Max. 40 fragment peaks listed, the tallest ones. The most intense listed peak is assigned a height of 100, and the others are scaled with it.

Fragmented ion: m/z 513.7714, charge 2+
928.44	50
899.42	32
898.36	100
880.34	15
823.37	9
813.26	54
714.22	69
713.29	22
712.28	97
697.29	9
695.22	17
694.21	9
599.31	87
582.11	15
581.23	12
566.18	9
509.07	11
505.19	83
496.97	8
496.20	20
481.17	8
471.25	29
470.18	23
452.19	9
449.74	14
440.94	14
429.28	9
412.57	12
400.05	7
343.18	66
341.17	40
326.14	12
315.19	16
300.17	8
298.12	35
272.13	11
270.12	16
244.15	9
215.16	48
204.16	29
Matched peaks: 204.16: y2, 298.12: b2-NH3, 300.17: y5^2, 315.19: b2, 341.17: y3, 400.05: a3, 449.74: y7^2, 452.19: y4-H2O, 470.18: y4, 505.19: precursor-H2O^2, 581.23: y5-H2O, 599.31: y5, 712.28: y6, 713.29: y6 M+1, 823.37: b6, 880.34: b7, 898.36: y7, 899.42: y7 M+1
Proposed peptide: KWLEEHGK (99%)
Precursor mass error: -1.2 ppm
Backbone bonds with an ion: 7 of 7
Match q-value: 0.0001
Source protein: Uncharacterized protein YusI (yusI, O32175)
Organism: Bacillus subtilis
Order not shown by the fragments: none

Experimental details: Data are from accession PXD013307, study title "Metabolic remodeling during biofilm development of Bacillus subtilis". Sample organism: Bacillus subtilis subsp. subtilis NCIB 3610 = ATCC 6051 = DSM 10. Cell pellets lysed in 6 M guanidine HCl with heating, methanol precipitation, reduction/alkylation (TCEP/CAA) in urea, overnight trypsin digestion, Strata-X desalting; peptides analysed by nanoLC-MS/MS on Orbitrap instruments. Sample conditions: strain: NCIB 3610; material: pellicle biofilm cells; time: 28 h. Proteolysis: trypsin. How were the ions fragmented? By HCD. Fragment tolerance: 0.5 m/z.